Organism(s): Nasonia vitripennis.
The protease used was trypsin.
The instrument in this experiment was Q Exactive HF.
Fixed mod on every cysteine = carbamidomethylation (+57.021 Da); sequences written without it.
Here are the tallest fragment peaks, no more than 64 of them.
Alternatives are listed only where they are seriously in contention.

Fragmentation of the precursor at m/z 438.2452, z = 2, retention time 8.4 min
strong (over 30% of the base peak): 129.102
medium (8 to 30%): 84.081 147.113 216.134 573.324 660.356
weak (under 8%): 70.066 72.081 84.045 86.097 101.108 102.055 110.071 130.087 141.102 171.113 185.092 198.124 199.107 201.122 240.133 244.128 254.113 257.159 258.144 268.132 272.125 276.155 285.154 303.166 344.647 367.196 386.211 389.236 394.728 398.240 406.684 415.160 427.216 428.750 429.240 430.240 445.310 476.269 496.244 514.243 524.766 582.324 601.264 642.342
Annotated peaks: {"y1": 147.113, "y2": 276.155, "y3": 389.236, "y4": 476.269, "y5": 573.324, "y6": 660.356, "y7 2+": 394.728, "b2": 216.134, "b3": 303.166, "b5 2+": 244.128, "y1-H2O": 129.102, "y1-NH3": 130.087, "y2-H2O": 258.144, "y6-H2O": 642.342, "y7-NH3 2+": 386.211, "b2-H2O": 198.124, "b2-NH3": 199.107, "b3-H2O": 285.154, "b6-H2O": 582.324, "parent-H2O 2+": 429.240, "int. SP": 185.092, "int. SI": 201.122, "int. SPS-H2O": 254.113, "int. SPS": 272.125, "int. PSIE": 427.216, "immonium P": 70.066, "immonium E-H2O": 84.045, "immonium K-NH3": 84.081, "immonium L/I": 86.097, "immonium K": 101.108, "immonium E": 102.055}
Proposed peptide: SKSPSIEK
Confidence: 0.50
Next best: SKSPSLEK 0.50